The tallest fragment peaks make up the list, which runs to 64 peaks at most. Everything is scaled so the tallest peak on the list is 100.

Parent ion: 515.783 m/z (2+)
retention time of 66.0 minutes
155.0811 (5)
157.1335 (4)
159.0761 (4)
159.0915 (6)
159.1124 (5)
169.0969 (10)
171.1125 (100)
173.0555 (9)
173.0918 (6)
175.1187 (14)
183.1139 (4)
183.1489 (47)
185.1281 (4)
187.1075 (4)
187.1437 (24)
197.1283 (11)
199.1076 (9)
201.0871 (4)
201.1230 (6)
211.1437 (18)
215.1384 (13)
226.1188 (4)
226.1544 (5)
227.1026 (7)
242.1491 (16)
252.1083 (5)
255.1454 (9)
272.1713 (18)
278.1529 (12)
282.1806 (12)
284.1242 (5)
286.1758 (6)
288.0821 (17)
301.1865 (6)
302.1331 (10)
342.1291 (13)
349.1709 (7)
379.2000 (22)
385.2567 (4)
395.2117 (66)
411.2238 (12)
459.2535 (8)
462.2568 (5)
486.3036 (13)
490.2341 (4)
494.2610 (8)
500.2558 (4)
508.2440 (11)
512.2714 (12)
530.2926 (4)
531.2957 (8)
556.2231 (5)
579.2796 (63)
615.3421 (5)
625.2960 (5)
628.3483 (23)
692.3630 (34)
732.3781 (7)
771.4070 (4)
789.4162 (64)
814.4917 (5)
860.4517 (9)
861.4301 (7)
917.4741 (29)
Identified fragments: y2 (278.15) | y3 (379.20) | y4 (508.24) | y5 (579.28) | y6 (692.36) | y7 (789.42) | y7^2 (395.21) | y8 (860.45) | y9 (917.47) | b2 (171.11) | b3 (242.15) | y4-H2O (490.23) | y7-H2O (771.41) | int IA-CO (157.13) | int AP (169.10) | int AE-CO (173.09) | int PI-CO (183.15) | int IA (185.13) | int AE (201.09) | int PI (211.14) | int GAP (226.12) | int API (282.18) | int AET-H2O (284.12) | int AET (302.13) | int PIAE (411.22) | int PIAET (512.27)
Top hit: LGAPIAETMK 99%
Mods: none
Molecular formula: C45H79N11O14S
Explained intensity: 65%
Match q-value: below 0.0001
From protein: Type I phosphodiesterase/nucleotide pyrophosphatase family protein (SPO3000, Q5LP50)
Position in protein: 296-305
Organism: Ruegeria pomeroyi

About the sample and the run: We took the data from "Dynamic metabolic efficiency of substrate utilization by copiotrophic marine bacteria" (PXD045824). The study's record names Alteromonas macleodii and Ruegeria pomeroyi DSS-3. Experimental condition: strain: DSS-3; material: cells; medium: acetate. Cleavage enzyme: trypsin. The data come from Orbitrap Fusion.